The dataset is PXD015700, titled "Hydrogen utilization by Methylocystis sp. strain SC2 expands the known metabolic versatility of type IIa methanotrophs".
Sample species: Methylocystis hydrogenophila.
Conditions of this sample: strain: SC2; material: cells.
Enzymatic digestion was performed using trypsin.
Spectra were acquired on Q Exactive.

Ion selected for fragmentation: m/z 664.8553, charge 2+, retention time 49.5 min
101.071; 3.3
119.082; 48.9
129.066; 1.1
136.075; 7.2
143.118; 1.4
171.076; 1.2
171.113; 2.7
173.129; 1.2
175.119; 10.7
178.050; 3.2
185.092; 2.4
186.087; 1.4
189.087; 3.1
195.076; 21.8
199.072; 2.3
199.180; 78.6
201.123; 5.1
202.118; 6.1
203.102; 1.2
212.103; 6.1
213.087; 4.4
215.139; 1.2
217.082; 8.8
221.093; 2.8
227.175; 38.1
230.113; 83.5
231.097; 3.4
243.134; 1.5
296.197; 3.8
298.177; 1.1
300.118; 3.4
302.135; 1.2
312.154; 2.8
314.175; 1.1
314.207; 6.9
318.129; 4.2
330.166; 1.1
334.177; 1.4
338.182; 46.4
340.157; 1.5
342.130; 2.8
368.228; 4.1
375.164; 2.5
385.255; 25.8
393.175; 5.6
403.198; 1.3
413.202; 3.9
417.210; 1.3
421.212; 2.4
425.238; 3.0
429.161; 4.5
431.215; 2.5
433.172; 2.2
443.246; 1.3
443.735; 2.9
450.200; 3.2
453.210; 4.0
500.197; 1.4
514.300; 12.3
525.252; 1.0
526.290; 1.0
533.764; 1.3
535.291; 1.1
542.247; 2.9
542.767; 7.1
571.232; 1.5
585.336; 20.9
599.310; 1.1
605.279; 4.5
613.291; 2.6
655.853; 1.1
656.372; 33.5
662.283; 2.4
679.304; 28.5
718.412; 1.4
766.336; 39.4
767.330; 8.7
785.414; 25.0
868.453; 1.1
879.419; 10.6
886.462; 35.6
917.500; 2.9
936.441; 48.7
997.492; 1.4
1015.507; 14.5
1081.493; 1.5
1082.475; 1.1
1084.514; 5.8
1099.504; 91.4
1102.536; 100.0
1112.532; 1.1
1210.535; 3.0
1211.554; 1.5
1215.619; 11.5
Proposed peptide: ILSETEAAEPLR
Conf.: 0.99
Also possible: none close
Formula: C57H97N15O21
Error: -1.7 ppm
Explained intensity: 47%
Cleavages seen: 10 of 11
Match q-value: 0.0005
Observed mass: 1327.696 Da
What each peak is:
- internal LS-CO, 173.129
- y1, 175.119
- internal SE-CO, 189.087
- internal SE-H2O, 199.072
- a2, 199.180
- internal LS, 201.123
- internal ET-CO, 203.102
- internal ET-H2O, 213.087
- internal SE, 217.082
- b2, 227.175
- internal ET, 231.097
- b3-H2O, 296.197
- internal SET-H2O, 300.118
- internal TEA, 302.135
- internal LSE-H2O, 312.154
- b3, 314.207
- internal SET, 318.129
- internal LSE, 330.166
- y3-NH3, 368.228
- y3, 385.255
- b4-H2O, 425.238
- internal LSET, 431.215
- b4, 443.246
- y8++, 443.735
- y4, 514.300
- b5-H2O, 526.290
- y10-H2O++, 542.767
- y5, 585.336
- y11-H2O++, 599.310
- prec-H2O++, 655.853
- y6, 656.372
- y7, 785.414
- y8-H2O, 868.453
- y8, 886.462
- y9-H2O, 997.492
- y9, 1015.507
- y10, 1102.536
- y11, 1215.619
Another precursor seems to contribute: TQYGLSPEDYR, 2+, precursor 664.81. Ions: b2 230.113, y2 338.182, b3 393.175, b4 450.200, y3 453.210, y5 679.304, y6 766.336, y7 879.419, y8 936.441, y9 1099.504